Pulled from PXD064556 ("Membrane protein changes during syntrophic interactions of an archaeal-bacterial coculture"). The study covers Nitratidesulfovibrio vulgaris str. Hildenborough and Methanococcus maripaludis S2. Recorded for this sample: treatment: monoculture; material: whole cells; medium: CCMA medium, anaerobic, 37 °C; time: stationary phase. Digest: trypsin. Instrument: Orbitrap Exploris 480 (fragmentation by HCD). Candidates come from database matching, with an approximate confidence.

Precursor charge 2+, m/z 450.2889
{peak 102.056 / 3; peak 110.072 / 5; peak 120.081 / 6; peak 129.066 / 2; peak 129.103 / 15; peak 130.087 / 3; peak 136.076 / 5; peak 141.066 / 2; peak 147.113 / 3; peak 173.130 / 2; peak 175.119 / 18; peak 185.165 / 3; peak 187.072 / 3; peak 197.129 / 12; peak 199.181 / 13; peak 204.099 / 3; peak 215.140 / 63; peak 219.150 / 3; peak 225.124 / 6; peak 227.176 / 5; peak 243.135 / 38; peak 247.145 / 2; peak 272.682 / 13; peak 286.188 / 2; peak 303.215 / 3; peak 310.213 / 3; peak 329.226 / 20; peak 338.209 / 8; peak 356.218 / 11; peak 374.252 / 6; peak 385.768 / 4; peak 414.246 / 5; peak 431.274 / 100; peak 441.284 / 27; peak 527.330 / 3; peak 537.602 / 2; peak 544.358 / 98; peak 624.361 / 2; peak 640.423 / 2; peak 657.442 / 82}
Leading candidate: EIIIGAKR, 99%
Theoretical neutral mass: 898.5600 Da
Mass error: +3.6 ppm
Intensity explained: 88%
Backbone bonds with an ion: 7 of 7
Organism: Methanococcus maripaludis
Precursor neutral mass: 898.563 Da
Fragment annotation:
mz,ion
102.056,a1+
129.066,internal-GA
175.119,y1+
199.181,internal-II-CO
215.140,a2+
225.124,b2-H2O+
227.176,internal-II
243.135,b2+
272.682,y5++
286.188,y2-NH3+
303.215,y2+
329.226,y6++
338.209,b3-H2O+
356.218,b3+
374.252,y3+
385.768,y7++
414.246,y4-NH3+
431.274,y4+
441.284,p-H2O++
527.330,y5-NH3+
544.358,y5+
657.442,y6+